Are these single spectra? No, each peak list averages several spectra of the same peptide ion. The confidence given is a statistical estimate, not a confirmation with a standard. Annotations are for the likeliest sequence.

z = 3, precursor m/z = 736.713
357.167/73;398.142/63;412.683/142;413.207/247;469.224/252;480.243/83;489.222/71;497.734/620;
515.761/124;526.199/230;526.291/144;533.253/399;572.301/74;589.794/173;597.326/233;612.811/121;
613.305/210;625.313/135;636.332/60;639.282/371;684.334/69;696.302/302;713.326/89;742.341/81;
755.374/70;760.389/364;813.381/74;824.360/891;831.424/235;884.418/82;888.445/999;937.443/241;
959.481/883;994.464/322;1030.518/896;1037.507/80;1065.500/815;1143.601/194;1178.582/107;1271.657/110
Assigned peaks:
398.142 b3+
412.683 b7++
413.207 y3+
469.224 b8++
480.243 y9++
489.222 b9-NH3++
497.734 b9++
515.761 y10++
526.199 b4+
526.291 y4+
533.253 b10++
572.301 y11++
589.794 b11++
597.326 y5+
625.313 b12++
636.332 y13++
639.282 b5+
696.302 b6+
760.389 y6+
824.360 b7+
831.424 y7+
888.445 y8+
937.443 b8+
959.481 y9+
994.464 b9+
1030.518 y10+
1037.507 a10+
1065.500 b10+
1143.601 y11+
1178.582 b11+
1271.657 y13+
Best candidate: HMEQLGQLGAIAAGAYALHEK 0.99
Modified residues: none | Formula: C97H154N28O29S | Residues whose order the peaks leave open: H1-E3, H19-K21

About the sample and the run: The sample is from Zea mays. The spectra were recorded with CID fragmentation.